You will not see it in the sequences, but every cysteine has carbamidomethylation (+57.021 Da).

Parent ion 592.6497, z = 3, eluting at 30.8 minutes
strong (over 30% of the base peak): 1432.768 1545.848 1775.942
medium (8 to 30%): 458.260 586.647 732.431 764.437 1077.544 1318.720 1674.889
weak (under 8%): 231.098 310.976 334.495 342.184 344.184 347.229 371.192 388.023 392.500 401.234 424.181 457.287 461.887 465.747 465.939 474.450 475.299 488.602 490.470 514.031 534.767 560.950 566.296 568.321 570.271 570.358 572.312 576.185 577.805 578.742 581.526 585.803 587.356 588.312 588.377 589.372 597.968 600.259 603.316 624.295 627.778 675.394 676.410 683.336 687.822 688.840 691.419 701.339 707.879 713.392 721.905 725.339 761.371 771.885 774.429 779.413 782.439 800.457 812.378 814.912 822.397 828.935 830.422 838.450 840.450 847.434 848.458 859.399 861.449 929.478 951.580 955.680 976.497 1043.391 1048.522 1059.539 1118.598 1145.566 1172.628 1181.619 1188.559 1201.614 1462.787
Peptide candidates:
1. TELNLKTEDGSLQLSK	very high, 99%
Mods: none | Molecular formula: C75H130N20O29 | Calculated monoisotopic mass: 1774.9313 Da | Precursor mass error: -2.2 ppm | Share of listed intensity explained: 62% | Bond coverage: 12 of 15 | Residues whose order the peaks leave open: L12-Q13, L14-K16
Fragment matches: b2 at 231.10 | b3 at 344.18 | y3 at 347.23 | y4-NH3 at 458.26 | y5-H2O at 570.36 | p-H2O+++ at 586.65 | y5 at 588.38 | y11++ at 603.32 | y6 at 675.39 | y13-H2O++ at 707.88 | y7 at 732.43 | y14-H2O++ at 764.44 | b7-H2O at 782.44 | b7 at 800.46 | y15-H2O++ at 828.94 | y8-NH3 at 830.42 | b8 at 929.48 | y9 at 976.50 | y10-H2O at 1059.54 | y10 at 1077.54 | b11 at 1188.56 | y12 at 1318.72 | y13 at 1432.77 | y14 at 1545.85 | y15 at 1674.89 | p at 1775.94

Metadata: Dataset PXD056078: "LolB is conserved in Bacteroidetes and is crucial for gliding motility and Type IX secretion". The specimen is from Flavobacterium johnsoniae. Enzyme used for proteolysis: trypsin. The measurements were made on timsTOF Pro.